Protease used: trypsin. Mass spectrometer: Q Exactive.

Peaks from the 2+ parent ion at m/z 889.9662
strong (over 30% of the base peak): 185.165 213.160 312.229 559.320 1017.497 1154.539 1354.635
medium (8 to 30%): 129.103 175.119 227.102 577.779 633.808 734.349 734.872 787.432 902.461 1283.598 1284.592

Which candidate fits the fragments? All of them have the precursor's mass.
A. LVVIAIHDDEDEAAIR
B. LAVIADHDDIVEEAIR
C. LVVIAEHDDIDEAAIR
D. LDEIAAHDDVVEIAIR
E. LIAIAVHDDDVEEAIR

C, i.e. LVVIAEHDDIDEAAIR. A count of matched b and y ions gives 7 for A, 1 for B, 12 for C, 1 for D and 1 for E.

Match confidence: 99%
Labelled peaks: 175.12 is y1, 185.17 is a2, 213.16 is b2, 312.23 is b3, 559.32 is y5, 577.78 is y10^2+, 734.35 is y13^2+, 787.43 is y7, 902.46 is y8, 1017.50 is y9, 1154.54 is y10, 1283.60 is y11, 1284.59 is y11 isotope, 1354.64 is y12